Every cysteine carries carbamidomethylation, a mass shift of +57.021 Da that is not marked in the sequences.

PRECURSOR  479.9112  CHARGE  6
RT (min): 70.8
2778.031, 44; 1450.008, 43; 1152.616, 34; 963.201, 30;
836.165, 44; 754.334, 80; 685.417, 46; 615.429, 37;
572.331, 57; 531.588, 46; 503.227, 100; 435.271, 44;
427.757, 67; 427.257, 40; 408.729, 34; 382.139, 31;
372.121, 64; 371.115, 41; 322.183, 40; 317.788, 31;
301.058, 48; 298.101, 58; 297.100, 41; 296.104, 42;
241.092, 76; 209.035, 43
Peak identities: 322.183: y(2), 435.271: y(3), 572.331: y(4), 685.417: y(5), 427.257: y(7)++, 754.334: b(13)++, 503.227: b(13)+++
Best candidate: GNDRGELFHQTHDIAGSVSPALHLFR
Confidence: 60%

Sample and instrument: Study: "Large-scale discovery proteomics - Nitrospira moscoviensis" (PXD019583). Species sampled: Nitrospira moscoviensis. Recorded for this sample: run type: fraction series; strain: M-1; genome: NZ_CP011801.1; material: cells; medium: NOB mineral salts medium with nitrite; setting: membrane bioreactor, steady state; extract: soluble protein fraction, high pH reversed-phase fractionated; fraction: high pH fraction 7. Proteolysis: trypsin. What were the spectra measured on? Q Exactive.